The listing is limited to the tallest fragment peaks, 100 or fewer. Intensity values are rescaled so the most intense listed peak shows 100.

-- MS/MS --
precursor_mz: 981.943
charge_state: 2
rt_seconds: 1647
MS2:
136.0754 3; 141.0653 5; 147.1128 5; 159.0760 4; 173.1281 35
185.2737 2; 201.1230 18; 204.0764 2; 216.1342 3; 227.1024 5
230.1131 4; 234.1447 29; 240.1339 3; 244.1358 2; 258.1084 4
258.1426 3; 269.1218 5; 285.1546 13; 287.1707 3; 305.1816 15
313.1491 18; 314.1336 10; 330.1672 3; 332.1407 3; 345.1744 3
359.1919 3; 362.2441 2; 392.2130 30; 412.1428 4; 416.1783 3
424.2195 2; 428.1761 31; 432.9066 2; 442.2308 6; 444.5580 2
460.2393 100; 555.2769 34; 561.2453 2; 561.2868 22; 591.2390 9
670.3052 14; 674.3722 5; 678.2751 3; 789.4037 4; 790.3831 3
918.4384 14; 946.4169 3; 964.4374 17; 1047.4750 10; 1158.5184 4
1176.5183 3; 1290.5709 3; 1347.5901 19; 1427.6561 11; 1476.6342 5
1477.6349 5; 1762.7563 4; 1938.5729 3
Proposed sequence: TVGTQEGNEEEDLTPESK
Estimated probability: 99%
Modified residues: none | Monoisotopic mass: 1961.8702 Da | Explained intensity: 59% | Bond coverage: 15 of 17 | Precursor neutral mass: 1961.871 Da
Labelled peaks: 460.24: y4, 173.13: a2, 234.14: y2, 561.29: y5, 1347.59: y12, 201.12: b2, 918.44: y8, 1047.48: y9, 314.13: int PES, 442.23: y4-18, 1477.63: y13 M+1, 147.11: y1, 227.10: int PE, 1476.63: y13, 141.07: int GT-18, 674.37: y6, 1158.52: y10-18, 258.11: int QE, 789.40: y7, 1762.76: y16, 230.11: int TQ, 159.08: int GT, 1176.52: y10, 216.13: y2-18, 345.17: y3-18, 1290.57: y11, 416.18: int GTQE, 330.17: int DLT, 258.14: b3, 240.13: b3-18, 359.19: b4

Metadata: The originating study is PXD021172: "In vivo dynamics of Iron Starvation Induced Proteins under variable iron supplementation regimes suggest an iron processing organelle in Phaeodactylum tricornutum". Sample organism: Phaeodactylum tricornutum. Sample conditions: material: cells. Protease: trypsin. Which instrument? Q Exactive Plus.